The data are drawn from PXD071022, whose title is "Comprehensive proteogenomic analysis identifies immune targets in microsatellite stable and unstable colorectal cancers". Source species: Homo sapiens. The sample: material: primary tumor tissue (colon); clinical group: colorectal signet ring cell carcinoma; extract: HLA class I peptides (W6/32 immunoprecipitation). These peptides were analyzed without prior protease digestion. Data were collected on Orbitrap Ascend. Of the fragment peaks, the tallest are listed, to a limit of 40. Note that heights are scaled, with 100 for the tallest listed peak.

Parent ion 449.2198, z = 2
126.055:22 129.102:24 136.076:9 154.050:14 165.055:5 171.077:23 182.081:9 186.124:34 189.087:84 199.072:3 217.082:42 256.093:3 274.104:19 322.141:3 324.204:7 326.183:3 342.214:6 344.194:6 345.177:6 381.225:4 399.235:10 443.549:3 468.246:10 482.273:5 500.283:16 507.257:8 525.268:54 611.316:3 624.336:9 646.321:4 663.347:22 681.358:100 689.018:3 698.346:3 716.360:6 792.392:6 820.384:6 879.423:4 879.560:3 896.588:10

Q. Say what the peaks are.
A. 182.081 is y1; 468.246 is y4; 525.268 is y5; 624.336 is y6; 681.358 is y7; 217.082 is b2; 274.104 is b3; 716.360 is b8; 322.141 is y3-H2O; 507.257 is y5-H2O; 663.347 is y7-H2O; 792.392 is y8-H2O; 199.072 is b2-H2O; 256.093 is b3-H2O; 698.346 is b8-H2O; 189.087 is a2; 186.124 is int(GK); 342.214 is int(GVGK); 344.194 is int(GKGT); 136.076 is immonium Y

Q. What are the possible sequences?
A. SEGVGKGTY - near certain, 99%

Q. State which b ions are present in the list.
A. b2, b3 and b8.

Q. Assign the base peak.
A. At m/z 681.358 the ion is y7, which denotes the last 7 residues (GVGKGTY), charge 1+.

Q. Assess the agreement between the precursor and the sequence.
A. We calculate m/z 449.2193, so the error is +1.2 ppm.